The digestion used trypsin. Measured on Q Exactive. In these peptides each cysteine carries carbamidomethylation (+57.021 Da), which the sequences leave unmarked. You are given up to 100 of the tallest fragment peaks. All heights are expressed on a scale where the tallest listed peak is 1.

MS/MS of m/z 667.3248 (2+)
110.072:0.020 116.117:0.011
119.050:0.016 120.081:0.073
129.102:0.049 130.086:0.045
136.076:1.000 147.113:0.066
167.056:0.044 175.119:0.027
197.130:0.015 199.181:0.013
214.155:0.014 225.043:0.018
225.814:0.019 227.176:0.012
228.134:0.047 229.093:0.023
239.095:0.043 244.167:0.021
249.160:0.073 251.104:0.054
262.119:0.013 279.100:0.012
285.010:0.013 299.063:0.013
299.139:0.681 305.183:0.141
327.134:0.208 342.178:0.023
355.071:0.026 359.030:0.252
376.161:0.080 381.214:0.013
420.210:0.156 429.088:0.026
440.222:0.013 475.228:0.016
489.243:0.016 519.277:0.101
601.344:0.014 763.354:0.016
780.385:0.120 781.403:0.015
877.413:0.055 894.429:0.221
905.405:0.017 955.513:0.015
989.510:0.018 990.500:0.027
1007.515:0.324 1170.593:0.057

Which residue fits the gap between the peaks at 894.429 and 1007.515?
Gap of 113.086 observed, consistent with residue mass 113.084 for leucine or isoleucine (L/I).

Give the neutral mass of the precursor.
The calculation (m/z − 1.00728) × 2 returns 1332.635 Da.

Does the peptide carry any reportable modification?
Negative.

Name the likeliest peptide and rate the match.
YYLNNFVDGTK - 99%

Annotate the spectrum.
{"imm(F)": 120.081, "y_1-H2O": 129.102, "y_1-NH3": 130.086, "imm(Y)": 136.076, "y_1": 147.113, "int. LN": 228.134, "int. NN": 229.093, "int. NF": 262.119, "a_2": 299.139, "y_3": 305.183, "b_2": 327.134, "int. LNN": 342.178, "int. NNF": 376.161, "y_4": 420.210, "b_3": 440.222, "int. NNFV": 475.228, "int. LNNF": 489.243, "y_5": 519.277, "y_7-NH3": 763.354, "y_7": 780.385, "y_8-NH3": 877.413, "y_8": 894.429, "y_9-H2O": 989.510, "y_9-NH3": 990.500, "y_9": 1007.515, "y_10": 1170.593}

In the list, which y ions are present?
y1, y3, y4, y5, y7, y8, y9 and y10.